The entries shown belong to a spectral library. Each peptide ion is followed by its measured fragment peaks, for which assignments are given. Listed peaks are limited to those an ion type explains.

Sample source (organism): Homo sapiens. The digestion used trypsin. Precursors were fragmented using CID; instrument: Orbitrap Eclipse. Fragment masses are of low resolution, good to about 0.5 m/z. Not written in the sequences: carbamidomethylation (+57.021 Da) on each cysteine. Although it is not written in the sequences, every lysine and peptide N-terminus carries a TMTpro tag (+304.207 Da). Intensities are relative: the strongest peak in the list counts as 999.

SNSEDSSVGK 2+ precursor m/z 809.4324
(451.26, 462) (y1)
(508.31, 371) (y2)
(593.37, 441) (b3)
(607.35, 136) (y3)
(694.44, 257) (y4)
(695.46, 124) (y4 M+1)
(722.32, 255) (b4)
(781.39, 999) (y5)
(782.41, 261) (y5 M+1)
(800.48, 274) (precursor-H2O++)
(837.35, 777) (b5)
(838.35, 154) (b5 M+1)
(924.34, 114) (b6)
(993.36, 77) (b7-H2O)
(1011.40, 138) (b7)
(1025.45, 94) (y7)
(1092.44, 149) (b8-H2O)
(1110.45, 220) (b8)
(1111.52, 103) (b8 M+1)
(1167.39, 146) (b9)
(1226.51, 89) (y9)
Certainty: 0.99